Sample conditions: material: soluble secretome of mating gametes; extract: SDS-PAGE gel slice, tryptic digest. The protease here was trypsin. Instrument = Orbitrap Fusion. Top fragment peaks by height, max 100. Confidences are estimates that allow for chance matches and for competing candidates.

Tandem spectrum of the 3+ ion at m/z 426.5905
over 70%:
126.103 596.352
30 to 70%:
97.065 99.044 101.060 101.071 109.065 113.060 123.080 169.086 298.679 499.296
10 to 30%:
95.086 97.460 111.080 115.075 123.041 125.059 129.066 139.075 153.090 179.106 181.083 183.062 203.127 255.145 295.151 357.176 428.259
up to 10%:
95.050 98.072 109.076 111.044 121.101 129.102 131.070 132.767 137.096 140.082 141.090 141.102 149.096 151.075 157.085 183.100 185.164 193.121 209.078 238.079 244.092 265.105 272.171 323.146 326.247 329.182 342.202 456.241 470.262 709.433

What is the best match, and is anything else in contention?
GADLIVIPAGVPR
Match confidence: 99%

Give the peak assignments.
y6 596.352 | y5 499.296 | y6(2+) 298.679 | a2 101.071 | y4 428.259 | b4 357.176 | y2-NH3 255.145 | b2 129.066 | a4 329.182 | b3 244.092 | y7 709.433 | internal DLI 342.202 | b5 470.262 | y2 272.171

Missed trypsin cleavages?
No.